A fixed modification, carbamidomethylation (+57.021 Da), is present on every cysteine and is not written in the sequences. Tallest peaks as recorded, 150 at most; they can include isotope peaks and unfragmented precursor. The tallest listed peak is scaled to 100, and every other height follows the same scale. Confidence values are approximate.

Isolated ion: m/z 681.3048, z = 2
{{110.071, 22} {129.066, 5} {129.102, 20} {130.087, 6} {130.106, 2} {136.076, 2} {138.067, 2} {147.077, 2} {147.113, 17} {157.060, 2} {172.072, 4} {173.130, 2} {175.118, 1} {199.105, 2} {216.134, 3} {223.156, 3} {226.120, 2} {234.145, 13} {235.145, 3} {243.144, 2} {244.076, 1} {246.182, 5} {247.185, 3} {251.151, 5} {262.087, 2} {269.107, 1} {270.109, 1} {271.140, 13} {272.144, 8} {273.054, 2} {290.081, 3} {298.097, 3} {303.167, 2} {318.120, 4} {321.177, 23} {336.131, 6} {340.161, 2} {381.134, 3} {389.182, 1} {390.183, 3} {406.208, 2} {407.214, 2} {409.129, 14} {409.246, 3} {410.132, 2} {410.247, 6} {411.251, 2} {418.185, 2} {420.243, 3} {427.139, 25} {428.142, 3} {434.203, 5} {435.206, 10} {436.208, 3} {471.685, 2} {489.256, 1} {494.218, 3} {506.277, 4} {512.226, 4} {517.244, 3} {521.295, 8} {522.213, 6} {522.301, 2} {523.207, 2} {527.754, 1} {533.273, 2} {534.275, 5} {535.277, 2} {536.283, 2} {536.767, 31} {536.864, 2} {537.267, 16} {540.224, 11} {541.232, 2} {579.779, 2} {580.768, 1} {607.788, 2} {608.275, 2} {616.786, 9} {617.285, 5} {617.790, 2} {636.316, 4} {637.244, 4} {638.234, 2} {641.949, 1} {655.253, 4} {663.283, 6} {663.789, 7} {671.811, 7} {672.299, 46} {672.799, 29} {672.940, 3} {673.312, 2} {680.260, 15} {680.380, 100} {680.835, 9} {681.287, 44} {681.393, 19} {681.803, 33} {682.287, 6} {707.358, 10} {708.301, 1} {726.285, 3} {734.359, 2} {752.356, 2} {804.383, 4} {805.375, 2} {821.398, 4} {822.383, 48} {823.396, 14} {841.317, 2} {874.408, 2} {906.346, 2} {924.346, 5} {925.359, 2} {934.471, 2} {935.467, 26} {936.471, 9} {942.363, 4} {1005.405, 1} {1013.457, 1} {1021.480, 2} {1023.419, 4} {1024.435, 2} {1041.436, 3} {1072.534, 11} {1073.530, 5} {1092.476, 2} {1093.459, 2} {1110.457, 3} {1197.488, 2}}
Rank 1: ECHLN[+0.9840]ADTVSSK
Reliability: 99%
Other candidates: none in contention
Calculated mass: 1360.5929 Da
Mass error: +1.6 ppm
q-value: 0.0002
Source protein: AP-2 complex subunit beta (AP2B1, P63010)
Position in protein: 856-867
Protein's organism: Homo sapiens
Interpreted peaks: y1 at 147.113, y2 at 234.145, y3 at 321.177, y4 at 420.243, y5 at 521.295, y6 at 636.316, y7 at 707.358, y8 at 822.383, y9 at 935.467, y10 at 1072.534, y10 2+ at 536.767, y11 2+ at 616.786, b2 at 290.081, b3 at 427.139, b4 at 540.224, b5 at 655.253, b6 at 726.285, b7 at 841.317, b8 at 942.363, b8 2+ at 471.685, b9 at 1041.436, y1-H2O at 129.102, y1-NH3 at 130.087, y2-H2O at 216.134, y3-H2O at 303.167, y8-H2O at 804.383, y11-NH3 2+ at 608.275, b3-H2O at 409.129, b4-H2O at 522.213, b5-H2O at 637.244, b8-H2O at 924.346, b9-H2O at 1023.419, b10-H2O at 1110.457, b11-H2O at 1197.488, a2 at 262.087, a4 at 512.226, precursor-H2O 2+ at 672.299, HL-CO internal at 223.156, HL internal at 251.151, CH internal at 298.097, immonium H at 110.071, y1-H2O iso1 at 130.106, b3-H2O iso1 at 410.132, b3 iso1 at 428.142, y5 iso1 at 522.301, y10 2+ iso1 at 537.267, b4 iso1 at 541.232, y11 2+ iso1 at 617.285, y11 2+ iso2 at 617.790, precursor-H2O 2+ iso1 at 672.799, y9 iso1 at 936.471, y10 iso1 at 1073.530

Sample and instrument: Material from Homo sapiens was analysed. Experimental condition: material: cell lysate affinity pull-down. Protein cleavage by trypsin. Instrument = Q Exactive Plus; fragmentation = HCD.